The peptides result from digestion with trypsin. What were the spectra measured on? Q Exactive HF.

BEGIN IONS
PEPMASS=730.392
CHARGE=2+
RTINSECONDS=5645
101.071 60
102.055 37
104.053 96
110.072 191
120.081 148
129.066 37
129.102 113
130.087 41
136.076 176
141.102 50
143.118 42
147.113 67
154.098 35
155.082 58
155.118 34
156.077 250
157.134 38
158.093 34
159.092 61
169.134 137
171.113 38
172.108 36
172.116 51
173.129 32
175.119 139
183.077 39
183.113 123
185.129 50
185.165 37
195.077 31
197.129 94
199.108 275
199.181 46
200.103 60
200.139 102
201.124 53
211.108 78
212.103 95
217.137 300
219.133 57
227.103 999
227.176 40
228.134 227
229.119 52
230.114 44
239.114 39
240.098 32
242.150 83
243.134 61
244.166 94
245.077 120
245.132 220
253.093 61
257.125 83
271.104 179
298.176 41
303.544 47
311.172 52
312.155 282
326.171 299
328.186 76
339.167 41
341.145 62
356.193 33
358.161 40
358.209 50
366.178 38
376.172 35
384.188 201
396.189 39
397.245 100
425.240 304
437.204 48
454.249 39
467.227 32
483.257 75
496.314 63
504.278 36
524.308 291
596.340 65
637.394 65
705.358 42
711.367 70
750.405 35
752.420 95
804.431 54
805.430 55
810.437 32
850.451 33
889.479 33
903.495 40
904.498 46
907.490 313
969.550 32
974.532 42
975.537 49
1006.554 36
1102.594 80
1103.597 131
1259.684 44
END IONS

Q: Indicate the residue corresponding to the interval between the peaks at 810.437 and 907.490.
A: The gap is 97.053, which matches proline (P), residue mass 97.053.

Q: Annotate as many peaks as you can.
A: y1 at 156.077 | y2 at 271.104 | y3 at 384.188 | y4 at 483.257 | y5 at 596.340 | y6 at 711.367 | y7 at 810.437 | y8 at 907.490 | y8++ at 454.249 | y9 at 1006.554 | b2 at 228.134 | y2-H2O at 253.093 | y3-H2O at 366.178 | y8-H2O at 889.479 | b2-NH3 at 211.108 | b4-NH3 at 437.204 | a2 at 200.139 | PVD internal at 312.155 | PEV internal at 326.171 | VDL internal at 328.186 | NPE internal at 341.145 | EVPV internal at 425.240 | PVDLV internal at 524.308 | PVDLVI internal at 637.394 | imm. E at 102.055 | imm. H at 110.072

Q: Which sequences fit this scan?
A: {"INPEVPVDLVIDH": "high"}

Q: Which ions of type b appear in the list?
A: b2.

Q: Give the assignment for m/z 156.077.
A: That's y1 at m/z 156.077, in other words the last residue (H), charge 1+.

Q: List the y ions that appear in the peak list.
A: y1, y2, y3, y4, y5, y6, y7, y8 and y9.

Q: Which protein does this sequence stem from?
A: Aconitate hydratase A (acnA, P63433), residues 117 to 129.